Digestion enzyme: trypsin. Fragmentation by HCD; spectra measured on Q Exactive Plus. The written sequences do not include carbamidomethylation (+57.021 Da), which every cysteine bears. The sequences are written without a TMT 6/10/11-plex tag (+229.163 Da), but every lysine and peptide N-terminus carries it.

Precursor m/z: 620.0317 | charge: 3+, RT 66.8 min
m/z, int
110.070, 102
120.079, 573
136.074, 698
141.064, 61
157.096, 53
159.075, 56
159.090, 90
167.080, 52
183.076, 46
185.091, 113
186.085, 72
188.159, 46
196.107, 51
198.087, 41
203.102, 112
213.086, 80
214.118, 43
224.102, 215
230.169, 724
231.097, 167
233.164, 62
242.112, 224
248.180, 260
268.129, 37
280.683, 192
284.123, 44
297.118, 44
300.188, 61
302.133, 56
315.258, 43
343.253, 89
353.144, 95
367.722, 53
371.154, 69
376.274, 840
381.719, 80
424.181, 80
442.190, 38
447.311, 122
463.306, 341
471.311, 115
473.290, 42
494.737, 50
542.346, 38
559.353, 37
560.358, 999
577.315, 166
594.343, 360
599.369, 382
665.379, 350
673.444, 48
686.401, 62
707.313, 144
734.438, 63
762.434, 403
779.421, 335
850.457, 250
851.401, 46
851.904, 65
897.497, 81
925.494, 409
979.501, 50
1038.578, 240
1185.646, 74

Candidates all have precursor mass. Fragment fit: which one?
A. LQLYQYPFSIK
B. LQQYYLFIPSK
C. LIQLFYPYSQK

Answer: B, LQQYYLFIPSK.

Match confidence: near certain, 99%
Annotation: 120.079 is imm(F) | 136.074 is imm(Y) | 157.096 is PS-CO internal | 167.080 is PS-H2O internal | 185.091 is PS internal | 230.169 is cleaved tag | 280.683 is y3²⁺ | 315.258 is a1 | 343.253 is b1 | 376.274 is y1 | 463.306 is y2 | 471.311 is b2 | 542.346 is y3-H2O | 560.358 is y3 | 599.369 is b3 | 673.444 is y4 | 734.438 is a4 | 762.434 is b4 | 897.497 is a5 | 925.494 is b5 | 1038.578 is b6 | 1185.646 is b7